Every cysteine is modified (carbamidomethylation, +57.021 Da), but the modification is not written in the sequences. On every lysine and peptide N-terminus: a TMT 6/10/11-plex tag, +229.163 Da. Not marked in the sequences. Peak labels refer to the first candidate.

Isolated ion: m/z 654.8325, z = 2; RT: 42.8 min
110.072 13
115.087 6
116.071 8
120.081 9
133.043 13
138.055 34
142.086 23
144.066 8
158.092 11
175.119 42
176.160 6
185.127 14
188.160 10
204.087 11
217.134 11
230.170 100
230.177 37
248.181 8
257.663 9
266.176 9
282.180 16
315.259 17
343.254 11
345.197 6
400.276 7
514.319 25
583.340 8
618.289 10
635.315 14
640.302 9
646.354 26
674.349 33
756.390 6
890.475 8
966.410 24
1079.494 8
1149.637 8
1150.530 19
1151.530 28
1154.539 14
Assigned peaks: y1 +R 175.119; y5 635.315; y8 +GNC 966.410; b1 +I 343.254; b2 +G 400.276; b3 +N 514.319; b4 +C 674.349; y1-NH3 158.092; y5-NH3 618.289; a1 315.259; a4 646.354; immonium F 120.081; immonium C(cam) 133.043; intact tag 230.170
Possible peptides:
1) IGNCPFSQ(deam)R | almost certain
PTMs: deamidation on Q8
Molecular formula: C53[13C]4H90N15[15N]O17S
Calculated mass: 1307.6495 Da
Mass error: +0.7 ppm
Intensity explained: 50%
Cleavages seen: 5 of 8
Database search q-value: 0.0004
Measured neutral mass: 1307.650 Da
Residues the ladder does not order: P5-Q8

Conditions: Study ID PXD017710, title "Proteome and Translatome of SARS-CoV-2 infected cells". Origin (species): Homo sapiens. Human cells were infected with SARS-CoV-2 and their proteome and translatome were profiled at 2, 6, 10 and 24 hours after infection. Samples were multiplexed with TMT labelling, with a bridge channel of control sample, and the pooled multiplex was fractionated by high-pH reversed-phase chromatography. Digest: trypsin. Recorded with HCD fragmentation (instrument: Q Exactive HF).